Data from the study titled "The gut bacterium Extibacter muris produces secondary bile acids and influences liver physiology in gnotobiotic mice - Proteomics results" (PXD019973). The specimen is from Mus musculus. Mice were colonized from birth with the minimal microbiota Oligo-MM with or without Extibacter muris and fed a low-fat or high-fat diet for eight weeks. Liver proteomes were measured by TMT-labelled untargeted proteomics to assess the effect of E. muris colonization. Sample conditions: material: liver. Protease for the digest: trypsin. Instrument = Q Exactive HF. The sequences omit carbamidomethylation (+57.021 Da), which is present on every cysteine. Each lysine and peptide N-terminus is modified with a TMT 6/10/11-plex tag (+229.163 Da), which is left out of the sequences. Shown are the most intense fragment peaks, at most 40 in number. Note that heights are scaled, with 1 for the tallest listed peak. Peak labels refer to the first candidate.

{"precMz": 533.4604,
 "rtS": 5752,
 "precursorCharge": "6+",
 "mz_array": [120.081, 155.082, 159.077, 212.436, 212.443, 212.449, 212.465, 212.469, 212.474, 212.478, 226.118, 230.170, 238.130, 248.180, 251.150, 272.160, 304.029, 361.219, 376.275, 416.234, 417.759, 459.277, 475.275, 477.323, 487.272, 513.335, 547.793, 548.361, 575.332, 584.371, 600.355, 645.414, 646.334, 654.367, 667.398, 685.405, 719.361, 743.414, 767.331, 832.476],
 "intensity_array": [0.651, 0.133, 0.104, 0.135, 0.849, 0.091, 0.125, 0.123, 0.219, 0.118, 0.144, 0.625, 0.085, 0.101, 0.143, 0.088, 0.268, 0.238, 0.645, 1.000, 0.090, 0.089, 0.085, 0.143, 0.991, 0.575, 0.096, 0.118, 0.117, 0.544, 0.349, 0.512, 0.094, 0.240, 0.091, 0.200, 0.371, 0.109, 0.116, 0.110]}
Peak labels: y1 376.275, y2 513.335, y3 584.371, y4++ 361.219, y5++ 417.759, y6++ 475.275, y8++ 575.332, y10++ 654.367, b2 416.234, b3 487.272, b4 600.355, b10++ 547.793, b13++ 719.361, a3 459.277, internal-PG 155.082, internal-AS 159.077, internal-PGA 226.118, internal-HL 251.150, internal-LAS 272.160, cleaved tag 230.170
Shortlist:
1. ADALASAAGHLDDLPGALSALSDLHAHK - 90%
Monoisotopic mass: 3194.7090 Da
Share of listed intensity explained: 61%
Backbone bonds with an ion: 13 of 27
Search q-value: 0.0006
Cleavage: one end was not made by the enzyme